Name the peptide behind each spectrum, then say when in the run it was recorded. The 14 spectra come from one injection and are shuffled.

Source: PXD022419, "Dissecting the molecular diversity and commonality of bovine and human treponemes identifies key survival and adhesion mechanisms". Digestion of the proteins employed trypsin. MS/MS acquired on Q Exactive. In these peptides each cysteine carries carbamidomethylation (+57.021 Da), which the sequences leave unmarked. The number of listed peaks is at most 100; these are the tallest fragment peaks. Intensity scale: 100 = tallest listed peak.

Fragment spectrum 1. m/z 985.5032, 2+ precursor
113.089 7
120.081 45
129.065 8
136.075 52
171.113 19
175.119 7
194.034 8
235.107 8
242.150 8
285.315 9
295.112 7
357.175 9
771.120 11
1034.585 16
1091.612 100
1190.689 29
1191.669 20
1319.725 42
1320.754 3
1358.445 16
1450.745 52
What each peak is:
* 120.081 = imm F
* 129.065 = internal-GA
* 136.075 = imm Y
* 171.113 = b2
* 175.119 = y1
* 235.107 = internal-SF
* 242.150 = b3
* 295.112 = internal-YM
* 357.175 = b4
* 1034.585 = y10
* 1091.612 = y11
* 1190.689 = y12
* 1319.725 = y13
* 1450.745 = y14
Proposed sequence: IGADYMEVGSFIGLAAVTR
P(correct): 0.99
Alternative assignments: -
Elution time: 79.6 minutes

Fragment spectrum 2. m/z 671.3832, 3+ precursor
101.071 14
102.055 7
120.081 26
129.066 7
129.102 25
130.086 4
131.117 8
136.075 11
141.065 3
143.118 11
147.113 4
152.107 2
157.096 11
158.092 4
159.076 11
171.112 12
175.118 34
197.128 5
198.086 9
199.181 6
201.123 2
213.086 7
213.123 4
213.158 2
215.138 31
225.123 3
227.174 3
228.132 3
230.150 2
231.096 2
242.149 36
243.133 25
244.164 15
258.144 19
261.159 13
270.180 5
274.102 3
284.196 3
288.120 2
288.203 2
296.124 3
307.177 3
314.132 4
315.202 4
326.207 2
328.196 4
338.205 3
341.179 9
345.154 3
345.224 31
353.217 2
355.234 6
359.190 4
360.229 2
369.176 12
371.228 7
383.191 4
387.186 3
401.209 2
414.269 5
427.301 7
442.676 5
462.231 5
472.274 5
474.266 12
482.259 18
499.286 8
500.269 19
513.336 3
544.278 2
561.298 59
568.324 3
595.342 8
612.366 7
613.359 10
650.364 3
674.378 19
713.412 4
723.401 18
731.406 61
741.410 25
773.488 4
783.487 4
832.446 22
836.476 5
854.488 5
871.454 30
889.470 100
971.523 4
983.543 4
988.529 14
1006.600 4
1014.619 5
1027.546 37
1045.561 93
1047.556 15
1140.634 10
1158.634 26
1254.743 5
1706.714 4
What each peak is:
* 101.071 = imm Q
* 102.055 = imm E
* 129.102 = internal-GV-CO
* 141.065 = internal-TG-H2O
* 143.118 = internal-IG-CO
* 157.096 = internal-GV
* 158.092 = y1-NH3
* 159.076 = internal-TG
* 171.112 = internal-IG
* 175.118 = y1
* 199.181 = internal-II-CO
* 201.123 = internal-IS
* 213.086 = internal-ET-H2O
* 213.158 = internal-VL
* 215.138 = a2
* 225.123 = b2-H2O
* 227.174 = internal-II
* 231.096 = internal-ET
* 242.149 = internal-LQ
* 243.133 = b2
* 258.144 = internal-TGV
* 270.180 = internal-GVL
* 274.102 = internal-SEG
* 284.196 = internal-IIG
* 288.120 = internal-ETG
* 288.203 = y2
* 328.196 = y3-NH3
* 345.224 = y3
* 355.234 = internal-LQI
* 359.190 = internal-TGIS
* 371.228 = internal-TGVL
* 383.191 = b4-H2O
* 387.186 = internal-ETGV
* 401.209 = b4
* 472.274 = a5
* 474.266 = y4
* 482.259 = b5-H2O
* 500.269 = b5
* 544.278 = y5-NH3
* 561.298 = y5
* 595.342 = b6-H2O
* 613.359 = b6
* 674.378 = y6
* 713.412 = a7
* 723.401 = b7-H2O
* 731.406 = y7
* 741.410 = b7
* 832.446 = y8
* 836.476 = b8-H2O
* 854.488 = b8
* 871.454 = y9-H2O
* 889.470 = y9
* 971.523 = y10-NH3
* 988.529 = y10
* 1006.600 = b10-H2O
* 1027.546 = y11-H2O
* 1045.561 = y11
* 1140.634 = y12-H2O
* 1158.634 = y12
Proposed sequence: LETGVLQIIGVGTGISEGLR
P(correct): 0.99
Alternative assignments: -
Elution time: 78.1 minutes

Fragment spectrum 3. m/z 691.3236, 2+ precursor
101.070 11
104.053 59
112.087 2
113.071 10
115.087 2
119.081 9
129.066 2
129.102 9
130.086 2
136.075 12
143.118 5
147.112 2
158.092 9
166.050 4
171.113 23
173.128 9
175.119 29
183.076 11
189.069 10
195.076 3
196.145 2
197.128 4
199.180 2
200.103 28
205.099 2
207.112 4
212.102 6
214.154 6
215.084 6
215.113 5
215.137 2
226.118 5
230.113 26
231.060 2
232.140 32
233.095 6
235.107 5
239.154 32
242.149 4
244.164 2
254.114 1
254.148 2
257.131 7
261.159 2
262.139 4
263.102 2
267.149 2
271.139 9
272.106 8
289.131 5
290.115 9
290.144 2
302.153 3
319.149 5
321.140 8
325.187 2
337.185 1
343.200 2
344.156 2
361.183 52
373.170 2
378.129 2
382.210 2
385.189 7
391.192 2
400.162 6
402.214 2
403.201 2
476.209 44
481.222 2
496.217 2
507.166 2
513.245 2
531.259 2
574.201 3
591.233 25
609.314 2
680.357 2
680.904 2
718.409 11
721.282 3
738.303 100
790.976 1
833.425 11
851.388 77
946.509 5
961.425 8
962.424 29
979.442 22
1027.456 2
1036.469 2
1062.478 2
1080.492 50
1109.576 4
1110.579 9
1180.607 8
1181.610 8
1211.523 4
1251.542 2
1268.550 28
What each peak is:
* 101.070 = imm Q
* 104.053 = imm M
* 112.087 = imm R-NH3
* 143.118 = a2
* 158.092 = y1-NH3
* 171.113 = b2
* 175.119 = y1
* 189.069 = internal-GM
* 205.099 = internal-MT-CO
* 212.102 = internal-TQ-H2O
* 214.154 = internal-QL-CO
* 215.084 = internal-MT-H2O
* 215.113 = y2-NH3
* 230.113 = internal-TQ
* 231.060 = internal-DD
* 232.140 = y2
* 233.095 = internal-MT
* 235.107 = internal-FD-CO
* 242.149 = internal-QL
* 261.159 = internal-LF
* 263.102 = internal-FD
* 272.106 = internal-GMT-H2O
* 290.115 = internal-GMT
* 302.153 = b3
* 344.156 = y3-NH3
* 361.183 = y3
* 378.129 = internal-FDD
* 385.189 = b4-H2O
* 403.201 = b4
* 476.209 = y4
* 481.222 = y8-H2O^2+
* 513.245 = b5-H2O
* 531.259 = b5
* 591.233 = y5
* 721.282 = y6-NH3
* 738.303 = y6
* 851.388 = y7
* 962.424 = y8-NH3
* 979.442 = y8
* 1062.478 = y9-H2O
* 1080.492 = y9
* 1211.523 = y10
* 1268.550 = y11
Proposed sequence: IGMTQLFDDEGR
P(correct): 0.99
Alternative assignments: -
Looks chimeric with: AQAYIDTLLTDR, 2+, precursor 690.36. Ions: b2 200.103, b3 271.139, y2 290.144, y3 391.192, y6 718.409, y9 1109.576
Elution time: 59.5 minutes

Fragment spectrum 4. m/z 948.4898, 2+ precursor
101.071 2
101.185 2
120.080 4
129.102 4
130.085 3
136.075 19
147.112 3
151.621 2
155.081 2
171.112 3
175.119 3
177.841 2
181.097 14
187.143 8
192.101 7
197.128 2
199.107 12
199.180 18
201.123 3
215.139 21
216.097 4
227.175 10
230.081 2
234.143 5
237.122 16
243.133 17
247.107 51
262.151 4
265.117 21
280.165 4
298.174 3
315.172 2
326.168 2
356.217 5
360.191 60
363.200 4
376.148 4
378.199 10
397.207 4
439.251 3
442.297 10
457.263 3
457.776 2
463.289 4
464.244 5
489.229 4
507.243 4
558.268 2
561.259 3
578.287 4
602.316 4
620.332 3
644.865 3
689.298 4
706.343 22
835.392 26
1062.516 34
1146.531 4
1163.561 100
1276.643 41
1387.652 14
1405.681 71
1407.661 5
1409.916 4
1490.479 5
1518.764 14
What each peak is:
* 101.071 = imm Q
* 136.075 = imm Y
* 175.119 = y1
* 187.143 = internal-TL-CO
* 197.128 = internal-TL-H2O
* 199.180 = internal-LI-CO
* 215.139 = internal-TL
* 216.097 = internal-TN
* 227.175 = internal-LI
* 237.122 = a2
* 243.133 = internal-IE
* 247.107 = b2-H2O
* 262.151 = y2
* 265.117 = b2
* 356.217 = internal-LIE
* 360.191 = b3-H2O
* 363.200 = y3
* 378.199 = b3
* 457.263 = internal-TLIE
* 464.244 = y4
* 561.259 = y5-NH3
* 578.287 = y5
* 602.316 = b5-H2O
* 620.332 = b5
* 706.343 = y6
* 835.392 = y7
* 1062.516 = y9
* 1146.531 = y10-NH3
* 1163.561 = y10
* 1276.643 = y11
* 1405.681 = y12
* 1518.764 = y13
Proposed sequence: YTLIEITNLEQNTTSR
P(correct): 0.99
Alternative assignments: -
Elution time: 63.6 minutes

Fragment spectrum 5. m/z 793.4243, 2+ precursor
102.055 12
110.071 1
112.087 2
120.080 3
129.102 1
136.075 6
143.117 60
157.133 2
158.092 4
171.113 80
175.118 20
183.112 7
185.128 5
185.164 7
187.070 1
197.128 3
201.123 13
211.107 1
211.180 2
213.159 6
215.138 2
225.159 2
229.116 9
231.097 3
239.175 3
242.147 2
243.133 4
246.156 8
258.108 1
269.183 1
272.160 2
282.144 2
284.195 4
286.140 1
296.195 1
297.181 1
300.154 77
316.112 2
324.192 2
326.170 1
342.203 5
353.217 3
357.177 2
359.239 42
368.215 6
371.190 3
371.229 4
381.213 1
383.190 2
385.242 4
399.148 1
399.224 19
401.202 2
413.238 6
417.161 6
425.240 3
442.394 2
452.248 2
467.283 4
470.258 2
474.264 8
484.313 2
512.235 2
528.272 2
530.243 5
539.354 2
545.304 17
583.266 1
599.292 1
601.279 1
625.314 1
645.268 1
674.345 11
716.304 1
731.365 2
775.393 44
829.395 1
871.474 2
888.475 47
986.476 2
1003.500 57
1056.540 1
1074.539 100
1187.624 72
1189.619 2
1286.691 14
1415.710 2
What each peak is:
* 102.055 = imm E
* 112.087 = imm R-NH3
* 143.117 = a2
* 157.133 = internal-LA-CO
* 158.092 = y1-NH3
* 171.113 = b2
* 175.118 = y1
* 185.128 = internal-LA
* 185.164 = internal-VL-CO
* 187.070 = internal-AD
* 197.128 = internal-IT-H2O
* 201.123 = internal-EV-CO
* 211.107 = internal-EV-H2O
* 213.159 = internal-VL
* 215.138 = internal-IT
* 229.116 = internal-EV
* 231.097 = internal-TE
* 243.133 = internal-LE
* 246.156 = y2
* 272.160 = a3
* 282.144 = b3-H2O
* 284.195 = internal-VLA
* 300.154 = b3
* 316.112 = internal-EAD
* 324.192 = internal-LEV-H2O
* 342.203 = internal-LEV
* 359.239 = y3
* 371.190 = internal-ADIA
* 371.229 = a4
* 381.213 = b4-H2O
* 399.224 = b4
* 401.202 = internal-ADIT
* 413.238 = internal-EVLA
* 417.161 = internal-TEAD
* 474.264 = y4
* 528.272 = y5-NH3
* 545.304 = y5
* 674.345 = y6
* 775.393 = y7
* 888.475 = y8
* 986.476 = y9-NH3
* 1003.500 = y9
* 1074.539 = y10
* 1187.624 = y11
* 1286.691 = y12
Proposed sequence: GLEVLADITEADIAR
P(correct): 0.99
Alternative assignments: -
Elution time: 72.4 minutes

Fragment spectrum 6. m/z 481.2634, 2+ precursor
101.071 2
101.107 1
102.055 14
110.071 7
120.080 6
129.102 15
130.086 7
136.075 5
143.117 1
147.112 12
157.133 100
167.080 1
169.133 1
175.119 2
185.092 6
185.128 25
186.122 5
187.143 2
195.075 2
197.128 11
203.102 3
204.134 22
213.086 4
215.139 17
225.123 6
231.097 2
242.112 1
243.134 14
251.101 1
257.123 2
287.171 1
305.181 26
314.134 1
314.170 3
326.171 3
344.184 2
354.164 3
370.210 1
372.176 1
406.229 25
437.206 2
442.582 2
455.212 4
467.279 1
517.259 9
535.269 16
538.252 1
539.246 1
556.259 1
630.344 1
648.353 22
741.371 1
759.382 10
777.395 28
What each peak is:
* 101.107 = imm K
* 102.055 = imm E
* 129.102 = y1-H2O
* 130.086 = y1-NH3
* 147.112 = y1
* 157.133 = a2
* 185.092 = internal-TT-H2O
* 185.128 = b2
* 186.122 = y2-H2O
* 203.102 = internal-TT
* 204.134 = y2
* 213.086 = internal-ET-H2O
* 215.139 = internal-LE-CO
* 225.123 = internal-LE-H2O
* 231.097 = internal-ET
* 243.134 = internal-LE
* 287.171 = y3-H2O
* 305.181 = y3
* 314.170 = b3
* 354.164 = internal-ELE-H2O
* 372.176 = internal-ELE
* 406.229 = y4
* 517.259 = y5-H2O
* 535.269 = y5
* 630.344 = y6-H2O
* 648.353 = y6
* 759.382 = y7-H2O
* 777.395 = y7
Proposed sequence: ALELETTGK
P(correct): 0.99
Alternative assignments: -
Elution time: 35.2 minutes

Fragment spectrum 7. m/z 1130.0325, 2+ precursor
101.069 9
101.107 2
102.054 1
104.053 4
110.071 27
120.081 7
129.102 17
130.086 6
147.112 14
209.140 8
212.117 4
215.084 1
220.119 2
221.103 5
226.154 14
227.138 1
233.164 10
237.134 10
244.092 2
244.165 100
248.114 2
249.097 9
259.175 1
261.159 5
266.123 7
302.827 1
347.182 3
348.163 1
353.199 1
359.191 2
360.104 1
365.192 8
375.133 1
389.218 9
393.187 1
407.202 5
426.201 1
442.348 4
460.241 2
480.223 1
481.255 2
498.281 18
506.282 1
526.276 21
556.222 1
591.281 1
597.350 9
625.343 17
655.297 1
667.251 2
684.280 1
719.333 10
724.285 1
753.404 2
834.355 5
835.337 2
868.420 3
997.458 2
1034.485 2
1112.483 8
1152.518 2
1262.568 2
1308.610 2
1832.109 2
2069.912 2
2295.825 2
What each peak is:
* 101.069 = imm Q
* 101.107 = imm K
* 102.054 = imm E
* 104.053 = imm M
* 110.071 = imm H
* 120.081 = imm F
* 129.102 = y1-H2O
* 130.086 = y1-NH3
* 147.112 = y1
* 209.140 = internal-HV-CO
* 226.154 = y2-H2O
* 227.138 = y2-NH3
* 233.164 = a2
* 237.134 = internal-HV
* 244.092 = internal-QD
* 244.165 = y2
* 261.159 = b2
* 266.123 = internal-QH
* 359.191 = y3
* 360.104 = internal-DED
* 365.192 = internal-QHV
* 375.133 = internal-DGAM
* 389.218 = b3
* 460.241 = y4
* 498.281 = a4
* 526.276 = b4
* 591.281 = y5
* 597.350 = a5
* 625.343 = b5
* 655.297 = b11-NH3^2+
* 719.333 = y7
* 753.404 = b6
* 834.355 = y8
* 868.420 = b7
* 997.458 = b8
* 1034.485 = y10
* 1112.483 = b9
* 1262.568 = y12
* 1308.610 = b11-H2O
Proposed sequence: FIQHVQDEDLTVDGAMTDPK
P(correct): 0.99
Alternative assignments: -
Elution time: 48.6 minutes

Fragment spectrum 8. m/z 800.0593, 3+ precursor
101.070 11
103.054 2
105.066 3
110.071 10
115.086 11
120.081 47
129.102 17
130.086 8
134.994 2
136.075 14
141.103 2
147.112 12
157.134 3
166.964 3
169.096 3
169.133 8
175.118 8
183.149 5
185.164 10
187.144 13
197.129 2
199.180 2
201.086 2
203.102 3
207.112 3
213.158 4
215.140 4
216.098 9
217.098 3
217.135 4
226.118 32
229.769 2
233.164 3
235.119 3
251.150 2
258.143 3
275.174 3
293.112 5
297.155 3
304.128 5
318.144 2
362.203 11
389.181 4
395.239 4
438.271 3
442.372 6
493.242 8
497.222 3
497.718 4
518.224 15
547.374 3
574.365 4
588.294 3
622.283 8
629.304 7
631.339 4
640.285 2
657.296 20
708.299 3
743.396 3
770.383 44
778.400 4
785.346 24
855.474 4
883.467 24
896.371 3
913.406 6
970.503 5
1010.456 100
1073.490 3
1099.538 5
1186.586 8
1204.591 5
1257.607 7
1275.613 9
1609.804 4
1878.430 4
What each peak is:
* 101.070 = imm Q
* 110.071 = imm H
* 120.081 = imm F
* 129.102 = y1-H2O
* 130.086 = y1-NH3
* 136.075 = imm Y
* 147.112 = y1
* 216.098 = internal-SQ
* 226.118 = internal-PQ
* 251.150 = internal-HL
* 258.143 = a3
* 275.174 = y2
* 293.112 = internal-YE
* 362.203 = y3
* 389.181 = internal-PQY
* 493.242 = y4
* 497.222 = y8-NH3^2+
* 518.224 = internal-PQYE
* 622.283 = y5
* 629.304 = a6
* 657.296 = b6
* 743.396 = b14^2+
* 770.383 = b7
* 785.346 = y6
* 855.474 = a8
* 883.467 = b8
* 896.371 = y7-NH3
* 913.406 = y7
* 970.503 = b9
* 1010.456 = y8
* 1099.538 = b10-H2O
* 1186.586 = b11-H2O
* 1204.591 = b11
* 1257.607 = b12-H2O
Proposed sequence: IGDSFHLISFSAIPQYEMSQK
P(correct): 0.99
Alternative assignments: -
Elution time: 69.3 minutes

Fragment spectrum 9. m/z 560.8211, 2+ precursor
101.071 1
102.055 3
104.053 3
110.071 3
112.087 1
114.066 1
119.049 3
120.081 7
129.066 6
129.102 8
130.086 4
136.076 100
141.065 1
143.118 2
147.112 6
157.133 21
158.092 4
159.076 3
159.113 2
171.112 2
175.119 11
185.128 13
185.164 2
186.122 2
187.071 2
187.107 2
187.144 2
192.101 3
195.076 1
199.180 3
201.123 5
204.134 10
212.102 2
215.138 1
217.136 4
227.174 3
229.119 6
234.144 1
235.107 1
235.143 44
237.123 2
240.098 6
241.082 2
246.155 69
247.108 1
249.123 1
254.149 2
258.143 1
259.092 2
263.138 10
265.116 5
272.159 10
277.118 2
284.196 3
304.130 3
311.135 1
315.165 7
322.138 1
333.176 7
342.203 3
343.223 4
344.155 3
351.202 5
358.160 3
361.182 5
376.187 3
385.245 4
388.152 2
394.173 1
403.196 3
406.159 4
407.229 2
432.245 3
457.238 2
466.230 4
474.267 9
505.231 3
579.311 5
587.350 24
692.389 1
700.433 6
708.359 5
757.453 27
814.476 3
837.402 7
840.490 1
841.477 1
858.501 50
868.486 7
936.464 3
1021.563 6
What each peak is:
* 112.087 = imm R-NH3
* 136.076 = imm Y
* 141.065 = internal-TG-H2O
* 143.118 = internal-GI-CO
* 158.092 = y1-NH3
* 159.076 = internal-TG
* 171.112 = internal-GI
* 175.119 = y1
* 187.071 = internal-DA
* 199.180 = internal-IL-CO
* 201.123 = internal-ID-CO
* 227.174 = internal-IL
* 229.119 = internal-ID
* 235.143 = a2
* 237.123 = internal-YT-CO
* 246.155 = y2
* 247.108 = internal-YT-H2O
* 254.149 = internal-TGI-H2O
* 263.138 = b2
* 265.116 = internal-YT
* 272.159 = internal-TGI
* 304.130 = internal-YTG-H2O
* 322.138 = internal-YTG
* 342.203 = internal-LID
* 344.155 = y3-NH3
* 361.182 = y3
* 385.245 = internal-TGIL
* 403.196 = b4-H2O
* 457.238 = y4-NH3
* 474.267 = y4
* 587.350 = y5
* 700.433 = y6
* 757.453 = y7
* 840.490 = y8-H2O
* 841.477 = y8-NH3
* 858.501 = y8
* 1021.563 = y9
Proposed sequence: VYTGILIDAR
P(correct): 0.99
Alternative assignments: -
Looks chimeric with: ALVEEFVEGK, 2+, precursor 560.80. Ions: y1 147.112, b2 185.128, y2 204.134, b3 284.196, y3 333.176, y4 432.245, y5 579.311, y6 708.359, y7 837.402, y8 936.464
Elution time: 52.9 minutes

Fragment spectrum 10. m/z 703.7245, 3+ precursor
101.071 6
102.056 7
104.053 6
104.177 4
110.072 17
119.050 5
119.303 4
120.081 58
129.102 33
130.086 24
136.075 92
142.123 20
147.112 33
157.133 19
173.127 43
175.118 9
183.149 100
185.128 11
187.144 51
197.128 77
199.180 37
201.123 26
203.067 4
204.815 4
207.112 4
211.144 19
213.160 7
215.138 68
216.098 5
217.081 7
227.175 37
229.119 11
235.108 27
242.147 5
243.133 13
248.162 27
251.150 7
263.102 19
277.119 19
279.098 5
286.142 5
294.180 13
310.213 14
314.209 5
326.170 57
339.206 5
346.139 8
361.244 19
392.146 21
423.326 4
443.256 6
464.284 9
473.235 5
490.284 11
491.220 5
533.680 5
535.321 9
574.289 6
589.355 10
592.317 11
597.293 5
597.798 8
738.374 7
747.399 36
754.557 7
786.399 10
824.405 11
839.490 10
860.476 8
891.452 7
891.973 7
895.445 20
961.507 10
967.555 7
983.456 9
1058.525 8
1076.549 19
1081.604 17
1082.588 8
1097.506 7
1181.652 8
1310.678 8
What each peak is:
* 101.071 = imm Q
* 102.056 = imm E
* 110.072 = imm H
* 120.081 = imm F
* 129.102 = y1-H2O
* 130.086 = y1-NH3
* 147.112 = y1
* 187.144 = a2
* 197.128 = b2-H2O
* 215.138 = b2
* 248.162 = y2
* 310.213 = b3-H2O
* 326.170 = internal-PID
* 361.244 = y3
* 392.146 = internal-DFE
* 473.235 = internal-PIDF
* 490.284 = y4
* 589.355 = y5
* 786.399 = y13^2+
* 839.490 = y7
* 967.555 = y8
* 1081.604 = y9
Proposed sequence: ITIPIDFEVNQHLVELTK
P(correct): 0.99
Alternative assignments: -
Elution time: 70.3 minutes

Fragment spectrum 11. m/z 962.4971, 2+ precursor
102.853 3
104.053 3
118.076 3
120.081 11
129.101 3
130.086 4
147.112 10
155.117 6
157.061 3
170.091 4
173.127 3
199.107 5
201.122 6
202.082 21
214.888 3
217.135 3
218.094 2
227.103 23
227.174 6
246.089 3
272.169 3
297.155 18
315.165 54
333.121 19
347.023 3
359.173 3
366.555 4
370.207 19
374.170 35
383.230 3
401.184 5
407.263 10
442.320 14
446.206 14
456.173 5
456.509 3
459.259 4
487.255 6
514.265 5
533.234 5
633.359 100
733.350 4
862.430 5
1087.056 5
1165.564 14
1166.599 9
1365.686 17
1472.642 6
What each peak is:
* 104.053 = imm M
* 120.081 = imm F
* 129.101 = y1-H2O
* 130.086 = y1-NH3
* 147.112 = y1
* 173.127 = a2
* 199.107 = internal-PE-CO
* 201.122 = b2
* 202.082 = internal-SN
* 218.094 = internal-NM-CO
* 227.103 = internal-PE
* 246.089 = internal-NM
* 297.155 = b3-H2O
* 315.165 = b3
* 333.121 = internal-SNM
* 359.173 = internal-NMI
* 374.170 = internal-PEF
* 407.263 = y3
* 446.206 = b4
* 456.173 = internal-NDPE
* 487.255 = internal-PEFI
* 633.359 = y5
* 862.430 = y7
* 1365.686 = y12
Proposed sequence: ISNMISLGFVNDPEFIK
P(correct): 0.99
Alternative assignments: -
Elution time: 74.1 minutes

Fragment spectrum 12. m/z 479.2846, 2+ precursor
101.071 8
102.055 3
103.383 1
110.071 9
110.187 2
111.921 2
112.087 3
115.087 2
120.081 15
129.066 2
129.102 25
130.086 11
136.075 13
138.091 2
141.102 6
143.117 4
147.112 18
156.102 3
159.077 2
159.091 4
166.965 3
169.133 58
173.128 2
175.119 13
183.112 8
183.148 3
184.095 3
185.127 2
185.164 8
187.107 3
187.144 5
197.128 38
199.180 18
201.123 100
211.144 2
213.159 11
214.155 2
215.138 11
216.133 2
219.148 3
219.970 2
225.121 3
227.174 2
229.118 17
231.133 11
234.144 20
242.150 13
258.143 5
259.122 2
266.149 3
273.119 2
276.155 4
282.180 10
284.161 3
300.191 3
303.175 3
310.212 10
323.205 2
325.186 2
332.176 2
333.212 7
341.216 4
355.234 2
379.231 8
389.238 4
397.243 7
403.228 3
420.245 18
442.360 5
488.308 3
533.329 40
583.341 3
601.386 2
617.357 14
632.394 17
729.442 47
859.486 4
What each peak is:
* 129.102 = y1-H2O
* 130.086 = y1-NH3
* 147.112 = y1
* 169.133 = internal-PV-CO
* 183.148 = internal-LP-CO
* 185.164 = internal-VI-CO
* 187.107 = internal-SV
* 197.128 = internal-PV
* 201.123 = a2
* 211.144 = internal-LP
* 213.159 = internal-VI
* 216.133 = y2-H2O
* 229.118 = b2
* 234.144 = y2
* 282.180 = internal-VIS-H2O
* 300.191 = internal-VIS
* 310.212 = internal-LPV
* 333.212 = y3
* 397.243 = internal-PVIS
* 420.245 = y4
* 533.329 = y5
* 583.341 = internal-PVISVS
* 632.394 = y6
* 729.442 = y7
Proposed sequence: DLPVISVSK
P(correct): 0.99
Alternative assignments: -
Looks chimeric with: ILQIVIEK, 2+, precursor 478.31. Ions: b2 227.174, y2 276.155, b3 355.234, y3 389.238, y4 488.308, y5 601.386
Elution time: 51.4 minutes

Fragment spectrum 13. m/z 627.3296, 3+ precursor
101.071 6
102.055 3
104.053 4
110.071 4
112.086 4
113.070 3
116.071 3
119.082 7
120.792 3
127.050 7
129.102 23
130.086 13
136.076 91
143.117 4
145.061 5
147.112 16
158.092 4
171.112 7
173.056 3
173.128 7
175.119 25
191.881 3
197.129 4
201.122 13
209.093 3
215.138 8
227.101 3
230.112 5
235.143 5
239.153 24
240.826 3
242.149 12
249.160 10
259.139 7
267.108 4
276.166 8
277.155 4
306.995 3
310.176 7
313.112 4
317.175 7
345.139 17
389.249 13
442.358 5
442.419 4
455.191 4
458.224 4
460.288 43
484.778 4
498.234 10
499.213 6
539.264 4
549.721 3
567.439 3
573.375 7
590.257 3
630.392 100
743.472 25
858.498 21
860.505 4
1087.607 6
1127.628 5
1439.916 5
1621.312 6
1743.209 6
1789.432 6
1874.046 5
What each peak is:
* 101.071 = imm Q
* 112.086 = imm R-NH3
* 136.076 = imm Y
* 143.117 = internal-IG-CO
* 145.061 = a2
* 158.092 = y1-NH3
* 171.112 = internal-IG
* 173.056 = b2
* 175.119 = y1
* 197.129 = internal-IT-H2O
* 215.138 = internal-IT
* 230.112 = internal-TQ
* 242.149 = internal-GLA
* 249.160 = internal-YI-CO
* 259.139 = y2-NH3
* 276.166 = y2
* 277.155 = internal-YI
* 313.112 = b4-H2O
* 345.139 = internal-TQD
* 389.249 = y3
* 458.224 = internal-ITQD
* 460.288 = y4
* 484.778 = y9-H2O^2+
* 499.213 = b6-H2O
* 573.375 = y5
* 630.392 = y6
* 743.472 = y7
* 858.498 = y8
* 1087.607 = y10
Proposed sequence: GDGTSVYITQDIGLAITR
P(correct): 0.99
Alternative assignments: -
Elution time: 67.8 minutes

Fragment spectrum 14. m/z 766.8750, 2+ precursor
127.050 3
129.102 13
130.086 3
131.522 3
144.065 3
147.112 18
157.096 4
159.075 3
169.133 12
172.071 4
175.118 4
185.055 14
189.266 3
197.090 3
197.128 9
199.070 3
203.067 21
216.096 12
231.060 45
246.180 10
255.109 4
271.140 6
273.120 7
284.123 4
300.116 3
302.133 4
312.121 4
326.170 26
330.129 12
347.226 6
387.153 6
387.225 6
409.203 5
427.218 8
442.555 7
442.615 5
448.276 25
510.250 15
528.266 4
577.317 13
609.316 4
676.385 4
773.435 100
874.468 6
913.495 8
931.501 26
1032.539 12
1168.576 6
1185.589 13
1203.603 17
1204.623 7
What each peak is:
* 129.102 = y1-H2O
* 130.086 = y1-NH3
* 147.112 = y1
* 157.096 = internal-VG
* 159.075 = internal-TG
* 169.133 = internal-PV-CO
* 172.071 = internal-GN
* 197.128 = internal-PV
* 203.067 = a2
* 216.096 = internal-NT
* 231.060 = b2
* 246.180 = y2
* 255.109 = internal-GNT-H2O
* 271.140 = internal-VGN
* 273.120 = internal-GNT
* 302.133 = a3
* 312.121 = b3-H2O
* 326.170 = internal-PVE
* 330.129 = b3
* 347.226 = y3
* 387.153 = b4
* 387.225 = y7^2+
* 427.218 = internal-TPVE
* 448.276 = y4
* 528.266 = internal-PVETT
* 577.317 = y5
* 676.385 = y6
* 773.435 = y7
* 913.495 = y9-H2O
* 931.501 = y9
* 1032.539 = y10
* 1185.589 = y12-H2O
* 1203.603 = y12
Proposed sequence: DDVGNTGTPVETTVK
P(correct): 0.99
Alternative assignments: -
Elution time: 36.3 minutes